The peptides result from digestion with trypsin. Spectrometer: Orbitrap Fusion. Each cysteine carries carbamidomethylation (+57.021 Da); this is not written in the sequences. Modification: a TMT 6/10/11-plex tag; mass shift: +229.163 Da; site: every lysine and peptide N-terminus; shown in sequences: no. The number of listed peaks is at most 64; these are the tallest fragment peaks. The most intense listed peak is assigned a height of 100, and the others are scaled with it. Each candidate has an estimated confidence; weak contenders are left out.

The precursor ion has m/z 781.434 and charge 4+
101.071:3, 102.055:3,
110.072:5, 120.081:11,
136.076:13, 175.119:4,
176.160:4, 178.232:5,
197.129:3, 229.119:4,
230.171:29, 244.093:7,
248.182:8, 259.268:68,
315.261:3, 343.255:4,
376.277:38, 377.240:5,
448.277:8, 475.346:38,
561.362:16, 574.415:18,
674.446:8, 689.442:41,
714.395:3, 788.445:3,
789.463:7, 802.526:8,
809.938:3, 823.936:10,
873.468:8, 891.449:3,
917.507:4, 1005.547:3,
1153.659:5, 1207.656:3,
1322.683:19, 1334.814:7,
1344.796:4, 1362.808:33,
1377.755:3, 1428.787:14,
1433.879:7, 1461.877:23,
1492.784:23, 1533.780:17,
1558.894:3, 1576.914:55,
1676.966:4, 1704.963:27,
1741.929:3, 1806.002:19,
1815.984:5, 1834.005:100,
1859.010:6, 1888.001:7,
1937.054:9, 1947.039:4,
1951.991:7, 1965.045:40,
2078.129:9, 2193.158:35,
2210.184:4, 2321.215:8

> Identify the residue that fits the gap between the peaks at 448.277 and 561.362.
Between the peaks lies a gap of 113.085, matching leucine or isoleucine (L/I), for which the residue mass is 113.084.

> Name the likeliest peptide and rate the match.
FALIDESKVDQEMLDQIDVVK
Assignment confidence: confident

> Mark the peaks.
  1834.005 b12
  1576.914 b10
  689.442 y4
  1965.045 b13
  376.277 y1
  475.346 y2
  2193.158 b15
  1362.808 b8
  230.171 whole tag
  1704.963 b11
  1461.877 b9
  1806.002 a12
  574.415 y3
  561.362 b3
  120.081 Imm-F
  2078.129 b14
  1937.054 a13
  674.446 b4
  2321.215 b16
  802.526 y5
  448.277 b2
  1334.814 a8
  244.093 int. DQ
  1433.879 a9
  377.240 b1
  1815.984 b12-H2O
  917.507 b12++
  229.119 int. ID
  1344.796 b8-H2O
  1947.039 b13-H2O
  1676.966 a11
  101.071 Imm-Q
  102.055 Imm-E
  1558.894 b10-H2O
  1005.547 b7

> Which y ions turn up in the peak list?
y1, y2, y3, y4 and y5.

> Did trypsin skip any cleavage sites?
Missed sites: 1, after K8.